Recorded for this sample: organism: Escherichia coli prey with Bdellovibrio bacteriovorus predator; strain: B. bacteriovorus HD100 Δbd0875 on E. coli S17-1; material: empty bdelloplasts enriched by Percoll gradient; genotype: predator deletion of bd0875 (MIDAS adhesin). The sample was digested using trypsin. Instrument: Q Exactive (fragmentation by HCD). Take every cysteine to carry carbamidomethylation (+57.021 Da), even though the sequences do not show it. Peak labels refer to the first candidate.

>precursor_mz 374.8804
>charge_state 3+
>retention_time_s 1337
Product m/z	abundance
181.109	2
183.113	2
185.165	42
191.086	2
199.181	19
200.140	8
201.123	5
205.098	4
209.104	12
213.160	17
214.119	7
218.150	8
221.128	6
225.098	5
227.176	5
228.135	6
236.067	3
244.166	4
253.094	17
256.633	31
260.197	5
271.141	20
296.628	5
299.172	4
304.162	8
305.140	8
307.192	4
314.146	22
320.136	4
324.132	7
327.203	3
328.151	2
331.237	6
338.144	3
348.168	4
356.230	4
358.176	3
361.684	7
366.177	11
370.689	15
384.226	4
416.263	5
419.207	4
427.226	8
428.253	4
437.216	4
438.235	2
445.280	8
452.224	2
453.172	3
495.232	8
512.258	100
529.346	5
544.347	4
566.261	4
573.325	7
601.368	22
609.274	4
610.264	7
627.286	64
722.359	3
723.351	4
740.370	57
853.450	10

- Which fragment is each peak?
  304.162 is y2 +ER; 512.258 is y4 +HA; 256.633 is y4^2; 627.286 is y5 +D; 314.146 is y5^2; 740.370 is y6 +L; 370.689 is y6^2; 853.450 is y7 +L; 427.226 is y7^2; 358.176 is y3-NH3; 495.232 is y4-NH3; 609.274 is y5-H2O; 610.264 is y5-NH3; 305.140 is y5-H2O^2; 722.359 is y6-H2O; 361.684 is y6-H2O^2; 181.109 is internal HA-CO; 185.165 is internal IV-CO; 199.181 is internal LL-CO; 209.104 is internal HA; 213.160 is internal IV; 225.098 is internal DH-CO; 227.176 is internal LL; 253.094 is internal DH; 320.136 is internal HAE-H2O; 324.132 is internal DHA; 338.144 is internal HAE; 366.177 is internal LDH; 437.216 is internal LDHA; 453.172 is internal DHAE

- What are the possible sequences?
  GIVLLDHAER
Chance of being right: 99%

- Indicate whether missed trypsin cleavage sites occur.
  Zero.

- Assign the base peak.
  The peak at m/z 512.258 comes from y4, that is, the last 4 residues (HAER), charge 1+.

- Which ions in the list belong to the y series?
  y2, y4, y5, y6 and y7.

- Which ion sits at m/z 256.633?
  The ion observed at m/z 256.633 is y4^2. It represents the last 4 residues (HAER), charge 2+.